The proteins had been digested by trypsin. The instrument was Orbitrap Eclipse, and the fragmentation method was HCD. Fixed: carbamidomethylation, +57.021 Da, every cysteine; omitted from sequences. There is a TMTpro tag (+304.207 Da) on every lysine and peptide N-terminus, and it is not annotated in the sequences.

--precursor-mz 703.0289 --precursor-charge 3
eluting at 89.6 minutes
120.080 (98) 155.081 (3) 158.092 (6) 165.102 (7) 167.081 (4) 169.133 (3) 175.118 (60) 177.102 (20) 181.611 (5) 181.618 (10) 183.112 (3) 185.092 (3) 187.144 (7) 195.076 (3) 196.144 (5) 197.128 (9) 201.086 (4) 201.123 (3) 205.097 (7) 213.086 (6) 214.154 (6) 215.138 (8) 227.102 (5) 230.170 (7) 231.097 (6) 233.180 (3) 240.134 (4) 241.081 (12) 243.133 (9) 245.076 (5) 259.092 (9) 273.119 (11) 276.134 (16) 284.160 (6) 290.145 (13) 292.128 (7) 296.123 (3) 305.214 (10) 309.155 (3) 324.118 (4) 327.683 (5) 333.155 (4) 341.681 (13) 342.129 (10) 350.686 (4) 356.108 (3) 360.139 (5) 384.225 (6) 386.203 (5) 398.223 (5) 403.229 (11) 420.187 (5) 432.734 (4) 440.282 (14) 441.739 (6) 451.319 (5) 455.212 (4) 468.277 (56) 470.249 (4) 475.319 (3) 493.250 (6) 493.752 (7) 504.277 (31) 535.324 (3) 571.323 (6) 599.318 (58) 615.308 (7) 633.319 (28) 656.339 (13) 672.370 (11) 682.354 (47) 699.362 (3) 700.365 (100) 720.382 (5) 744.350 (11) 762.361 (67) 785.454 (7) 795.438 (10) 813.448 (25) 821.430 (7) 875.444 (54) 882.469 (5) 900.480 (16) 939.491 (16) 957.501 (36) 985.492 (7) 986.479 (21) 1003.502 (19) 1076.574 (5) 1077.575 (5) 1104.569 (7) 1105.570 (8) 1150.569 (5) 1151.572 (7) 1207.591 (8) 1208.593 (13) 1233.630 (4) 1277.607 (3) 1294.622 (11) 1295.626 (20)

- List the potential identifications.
  YMTISGFQIEETIDR
Assignment confidence: confident

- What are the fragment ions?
  120.080,imm F
158.092,y1-NH3
175.118,y1
177.102,int GF-CO
183.112,int IS-H2O
187.144,int TI-CO
197.128,int TI-H2O
201.123,int IS
205.097,int GF
213.086,int ET-H2O
215.138,int TI
231.097,int ET
241.081,int EE-H2O
243.133,int IE
259.092,int EE
273.119,y2-NH3
276.134,int FQ
290.145,y2
292.128,int SGF
305.214,whole tag
333.155,int GFQ
342.129,int EET-H2O
360.139,int EET
386.203,y3-NH3
403.229,y3
420.187,int SGFQ
440.282,a1
468.277,b1
493.250,y8-H2O(2+)
493.752,y8-H2O(2+)+i
504.277,y4
571.323,a2
599.318,b2
615.308,y5-H2O
633.319,y5
672.370,a3
682.354,b3-H2O
700.365,b3
744.350,y6-H2O
762.361,y6
785.454,a4
795.438,b4-H2O
813.448,b4
875.444,y7
882.469,b5-H2O
900.480,b5
939.491,b6-H2O
957.501,b6
985.492,y8-H2O
986.479,y8-NH3
1003.502,y8
1076.574,a7
1077.575,a7+i
1104.569,b7
1105.570,b7+i
1150.569,y9
1151.572,y9+i
1207.591,y10
1277.607,y11-NH3
1294.622,y11

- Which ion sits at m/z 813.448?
  The signal at m/z 813.448 is annotated b4: the first 4 residues (YMTI), charge 1+.

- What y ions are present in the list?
  y1, y2, y3, y4, y5, y6, y7, y8, y9, y10 and y11.

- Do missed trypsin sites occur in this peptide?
  None present.

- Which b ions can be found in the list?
  b1, b2, b3, b4, b5, b6 and b7.